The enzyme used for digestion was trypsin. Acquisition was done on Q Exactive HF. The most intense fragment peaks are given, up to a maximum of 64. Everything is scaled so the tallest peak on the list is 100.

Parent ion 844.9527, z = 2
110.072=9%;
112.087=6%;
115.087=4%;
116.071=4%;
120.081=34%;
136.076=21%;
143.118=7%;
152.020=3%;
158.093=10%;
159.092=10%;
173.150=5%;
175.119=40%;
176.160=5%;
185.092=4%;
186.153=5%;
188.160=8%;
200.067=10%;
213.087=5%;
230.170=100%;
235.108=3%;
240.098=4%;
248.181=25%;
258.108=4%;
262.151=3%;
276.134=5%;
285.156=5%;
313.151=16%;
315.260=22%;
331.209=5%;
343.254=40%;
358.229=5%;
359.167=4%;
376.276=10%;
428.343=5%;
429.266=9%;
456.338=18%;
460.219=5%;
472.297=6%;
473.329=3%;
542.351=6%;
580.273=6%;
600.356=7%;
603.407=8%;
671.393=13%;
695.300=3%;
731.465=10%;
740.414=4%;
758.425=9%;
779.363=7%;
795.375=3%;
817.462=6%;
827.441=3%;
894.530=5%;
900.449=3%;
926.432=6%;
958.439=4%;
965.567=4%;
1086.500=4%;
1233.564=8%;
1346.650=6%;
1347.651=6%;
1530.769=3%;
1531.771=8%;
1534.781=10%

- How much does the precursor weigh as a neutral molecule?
  By the relation M = (m/z − 1.00728) × 2, M is 1687.891 Da.

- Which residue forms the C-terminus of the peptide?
  Arginine [R].

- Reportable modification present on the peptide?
  Yes, report a TMT 6/10/11-plex tag on the N-terminus.

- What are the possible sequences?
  {"(+229.16)-LIFQYASFNNSR": 0.99}

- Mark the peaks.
  112.087 [immonium R-NH3], 120.081 [immonium F], 136.076 [immonium Y], 158.093 [y1-NH3], 175.119 [y1], 230.170 [whole tag], 262.151 [y2], 315.260 [a1], 343.254 [b1], 359.167 [y3-NH3], 428.343 [a2], 456.338 [b2], 603.407 [b3], 731.465 [b4], 795.375 [y7], 894.530 [b5], 958.439 [y8], 965.567 [b6], 1086.500 [y9], 1233.564 [y10], 1346.650 [y11], 1347.651 [y11 13C]

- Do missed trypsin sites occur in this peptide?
  None present.

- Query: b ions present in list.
  b1, b2, b3, b4, b5 and b6.